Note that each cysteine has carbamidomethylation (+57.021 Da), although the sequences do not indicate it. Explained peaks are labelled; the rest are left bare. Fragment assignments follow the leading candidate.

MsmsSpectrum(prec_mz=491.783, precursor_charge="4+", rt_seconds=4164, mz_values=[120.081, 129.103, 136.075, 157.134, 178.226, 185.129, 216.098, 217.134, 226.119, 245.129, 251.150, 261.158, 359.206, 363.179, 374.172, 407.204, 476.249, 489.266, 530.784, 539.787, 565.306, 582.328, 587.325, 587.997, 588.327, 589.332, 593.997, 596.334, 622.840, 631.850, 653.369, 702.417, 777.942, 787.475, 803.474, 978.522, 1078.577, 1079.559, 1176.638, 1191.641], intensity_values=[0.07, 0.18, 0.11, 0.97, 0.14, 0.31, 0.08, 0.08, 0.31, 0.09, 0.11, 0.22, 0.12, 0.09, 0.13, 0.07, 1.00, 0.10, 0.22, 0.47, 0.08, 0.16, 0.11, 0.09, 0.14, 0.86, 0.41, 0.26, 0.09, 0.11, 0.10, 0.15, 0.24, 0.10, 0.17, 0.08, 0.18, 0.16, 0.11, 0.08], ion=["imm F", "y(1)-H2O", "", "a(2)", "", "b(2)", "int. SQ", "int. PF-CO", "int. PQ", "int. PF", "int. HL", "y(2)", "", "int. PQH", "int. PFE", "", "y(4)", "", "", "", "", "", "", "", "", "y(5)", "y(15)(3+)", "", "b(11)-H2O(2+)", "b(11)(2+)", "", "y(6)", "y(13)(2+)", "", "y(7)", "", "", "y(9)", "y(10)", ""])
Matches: {"ALPQHLKPFETLLSQNK": 0.99}
Mods: none
Theoretical neutral mass: 1963.0891 Da
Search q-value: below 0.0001

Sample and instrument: The protease here was trypsin. Instrument: Orbitrap Fusion Lumos; fragmentation: HCD.